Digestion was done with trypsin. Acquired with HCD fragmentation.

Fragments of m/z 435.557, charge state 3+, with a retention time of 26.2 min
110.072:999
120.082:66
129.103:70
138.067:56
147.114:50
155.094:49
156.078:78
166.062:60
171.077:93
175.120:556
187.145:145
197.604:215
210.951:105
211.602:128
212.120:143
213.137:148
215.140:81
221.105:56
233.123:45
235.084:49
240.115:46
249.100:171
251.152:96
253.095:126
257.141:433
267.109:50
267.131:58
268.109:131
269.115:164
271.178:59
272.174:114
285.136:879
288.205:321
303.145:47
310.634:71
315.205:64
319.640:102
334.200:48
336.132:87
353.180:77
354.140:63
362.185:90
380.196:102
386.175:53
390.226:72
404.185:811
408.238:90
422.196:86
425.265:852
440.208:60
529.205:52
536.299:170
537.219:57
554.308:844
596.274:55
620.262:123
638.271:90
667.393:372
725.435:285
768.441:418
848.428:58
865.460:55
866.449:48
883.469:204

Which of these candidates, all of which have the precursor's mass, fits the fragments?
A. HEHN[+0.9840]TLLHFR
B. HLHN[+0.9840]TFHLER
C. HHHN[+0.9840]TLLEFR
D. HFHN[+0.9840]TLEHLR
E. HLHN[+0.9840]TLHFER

The peptide is HFHN[+0.9840]TLEHLR (D). b and y ion matches: 2 for A, 3 for B, 2 for C, 16 for D and 2 for E.

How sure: 99%
Fragment ions:
ion	m/z
y1	175.12
y2	288.21
y3	425.27
y3++	213.14
y4	554.31
y5	667.39
y5++	334.20
y6	768.44
y7	883.47
b2	285.14
b3	422.20
b3++	211.60
b4	537.22
b4++	269.12
b5	638.27
b5++	319.64
y2-NH3	271.18
y3-NH3	408.24
y4-H2O	536.30
y7-H2O	865.46
y7-NH3	866.45
b3-H2O	404.19
b5-H2O	620.26
b5-H2O++	310.63
a2	257.14
TL-CO internal	187.15
TL internal	215.14
EH-H2O internal	249.10
HL internal	251.15
HN[+0.9840] internal	253.10
EH internal	267.11
HN[+0.9840]T-H2O internal	336.13
HN[+0.9840]T internal	354.14
LEH-H2O internal	362.19
LEH internal	380.20
H immonium	110.07
F immonium	120.08